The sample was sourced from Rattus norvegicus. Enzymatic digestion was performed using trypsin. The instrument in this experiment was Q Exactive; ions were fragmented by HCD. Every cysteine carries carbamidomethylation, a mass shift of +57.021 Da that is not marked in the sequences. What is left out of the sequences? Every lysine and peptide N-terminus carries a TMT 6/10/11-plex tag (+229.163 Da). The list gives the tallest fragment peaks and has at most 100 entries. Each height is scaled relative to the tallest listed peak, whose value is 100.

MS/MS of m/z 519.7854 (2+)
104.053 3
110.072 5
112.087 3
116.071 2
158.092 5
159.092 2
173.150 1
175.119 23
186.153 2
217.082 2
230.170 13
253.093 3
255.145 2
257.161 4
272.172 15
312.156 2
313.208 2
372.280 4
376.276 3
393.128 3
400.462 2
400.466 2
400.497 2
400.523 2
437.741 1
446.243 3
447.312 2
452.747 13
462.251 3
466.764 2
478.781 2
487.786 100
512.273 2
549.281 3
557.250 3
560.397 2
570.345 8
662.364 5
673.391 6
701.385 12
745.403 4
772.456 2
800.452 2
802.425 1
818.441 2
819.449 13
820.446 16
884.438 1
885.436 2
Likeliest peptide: M[Oxidation]LSGMVR
How sure: 0.90
Runners-up: nothing close
Modifications: oxidation on M1; Theoretical neutral mass: 1037.5565 Da; Cleavages seen: 4 of 6; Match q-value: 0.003; Observed mass: 1037.556 Da
Peak assignments:
mz,ion
104.053,immonium M
112.087,immonium R-NH3
158.092,y1-NH3
175.119,y1
230.170,whole tag
257.161,y2-NH3
462.251,y4
487.786,precursor-CH4SO++
549.281,y5
570.345,b4-CH4SO
662.364,y6
701.385,b5-CH4SO
800.452,b6-CH4SO